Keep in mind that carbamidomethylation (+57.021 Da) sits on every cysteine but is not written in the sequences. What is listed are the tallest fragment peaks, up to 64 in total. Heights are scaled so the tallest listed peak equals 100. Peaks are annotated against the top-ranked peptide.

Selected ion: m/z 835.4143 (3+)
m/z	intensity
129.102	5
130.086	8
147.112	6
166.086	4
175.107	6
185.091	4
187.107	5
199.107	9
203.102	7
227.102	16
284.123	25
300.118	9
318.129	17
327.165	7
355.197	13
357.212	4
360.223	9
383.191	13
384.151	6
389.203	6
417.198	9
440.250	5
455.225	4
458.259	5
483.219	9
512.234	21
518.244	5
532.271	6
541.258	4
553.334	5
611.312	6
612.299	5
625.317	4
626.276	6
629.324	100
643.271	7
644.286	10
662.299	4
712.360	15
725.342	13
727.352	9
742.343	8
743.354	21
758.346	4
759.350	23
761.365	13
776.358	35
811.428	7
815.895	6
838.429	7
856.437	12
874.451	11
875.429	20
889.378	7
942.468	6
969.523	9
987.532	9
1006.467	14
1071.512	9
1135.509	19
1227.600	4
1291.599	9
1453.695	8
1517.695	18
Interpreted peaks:
| m/z | ion |
|---|---|
| 147.112 | y1 +K |
| 360.223 | y3 +NV |
| 532.271 | y5 +GD |
| 629.324 | y6 +P |
| 776.358 | y7 +M[Oxidation] |
| 875.429 | y8 +V |
| 1006.467 | y9 +M |
| 1135.509 | y10 +E |
| 1291.599 | y12 +GV |
| 1517.695 | y14 +PE |
| 759.350 | y14^2 |
| 815.895 | y15^2 +L |
| 203.102 | b2 +TT |
| 318.129 | b3 +D |
| 417.198 | b4 +V |
| 518.244 | b5 +T |
| 662.299 | b7 +GS |
| 761.365 | b8 +V |
| 874.451 | b9 +I |
| 987.532 | b10 +L |
| 129.102 | y1-H2O |
| 130.086 | y1-NH3 |
| 611.312 | y6-H2O |
| 612.299 | y6-NH3 |
| 712.360 | y7-CH4SO |
| 758.346 | y7-H2O |
| 811.428 | y8-CH4SO |
| 942.468 | y9-CH4SO |
| 1071.512 | y10-CH4SO |
| 1227.600 | y12-CH4SO |
| 1453.695 | y14-CH4SO |
| 727.352 | y14-CH4SO^2 |
| 185.091 | b2-H2O |
| 300.118 | b3-H2O |
| 644.286 | b7-H2O |
| 743.354 | b8-H2O |
| 856.437 | b9-H2O |
| 969.523 | b10-H2O |
| 175.107 | a2 |
| 389.203 | a4 |
| 187.107 | SV internal |
| 199.107 | PE-CO internal |
| 227.102 | PE internal |
| 284.123 | PEG internal |
| 357.212 | GSVI internal |
| 383.191 | PEGV internal |
| 384.151 | PGDN internal |
| 483.219 | PGDNV internal |
| 512.234 | PEGVE internal |
| 643.271 | PEGVEM internal |
Likeliest peptide: TTDVTGSVILPEGVEMVM[Oxidation]PGDNVK
Estimated probability: 0.99
Other candidates: nothing close
PTMs: oxidation on M18
Monoisotopic mass: 2503.2186 Da
Precursor error: +1.0 ppm
Matched intensity: 87%
Bond coverage: 17 of 23
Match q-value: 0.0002
Residues the ladder does not order: G6-S7, P11-E12, G13-V14, G20-D21, N22-V23

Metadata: The sample was prepared from Nautilia sp. PV-1. Sample conditions: strain: PV-1; material: cells; genome: NZ_CP026530. The protein sample was treated with trypsin for digestion. For these measurements the instrument was Q Exactive HF.